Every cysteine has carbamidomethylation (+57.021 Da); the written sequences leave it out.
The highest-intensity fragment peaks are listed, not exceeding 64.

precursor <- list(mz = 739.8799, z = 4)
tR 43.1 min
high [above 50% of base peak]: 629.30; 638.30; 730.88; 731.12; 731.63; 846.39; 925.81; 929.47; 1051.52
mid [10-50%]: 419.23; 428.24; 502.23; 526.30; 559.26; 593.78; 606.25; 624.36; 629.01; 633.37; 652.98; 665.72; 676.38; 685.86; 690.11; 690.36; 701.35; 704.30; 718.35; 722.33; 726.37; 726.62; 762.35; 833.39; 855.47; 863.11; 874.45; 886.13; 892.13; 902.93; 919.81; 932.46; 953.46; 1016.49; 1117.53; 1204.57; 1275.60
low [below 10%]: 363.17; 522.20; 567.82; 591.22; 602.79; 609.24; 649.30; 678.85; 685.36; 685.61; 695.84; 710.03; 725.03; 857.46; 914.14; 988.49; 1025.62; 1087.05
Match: VATEQRVAPVTLPSGRTLHPSQCTSTY, strong, 90%
Mods: only the fixed ones
Molecular formula: C126H206N38O42S
Theoretical neutral mass: 2955.4873 Da
Share of listed intensity explained: 39%
Taxon: Chlamydomonas reinhardtii
Precursor neutral mass: 2955.490 Da
Order not shown by the fragments: V1-A2, T3-R6, P9-V10, P13-T24
Peaks accounted for:
  1051.52 y19^2
  846.39 y15^2
  925.81 b26^3
  929.47 y25^3
  701.35 y19^3
  892.13 b25^3
  855.47 b8
  953.46 y17^2
  428.24 b8^2
  624.36 b12-H2O^2
  863.11 b24^3
  419.23 b8-H2O^2
  633.37 b12^2
  902.93 y16^2
  526.30 b10^2
  685.36 b6
  567.82 b11-H2O^2
  1087.05 y20^2
  725.03 y20^3

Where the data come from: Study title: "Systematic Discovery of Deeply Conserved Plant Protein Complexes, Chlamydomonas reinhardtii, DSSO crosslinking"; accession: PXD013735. In terms of species, the sample is from Chlamydomonas reinhardtii. Experimental condition: run type: fraction series; strain: UTEX 90; material: whole-cell native extract; treatment: DSSO crosslinking (0.5 mM, 1 hour); extract: size exclusion chromatography fraction of native extract; fraction: SEC fraction 14. Peptides were generated by digestion with chymotrypsin. Spectra from Orbitrap Fusion Lumos, fragmentation method CID.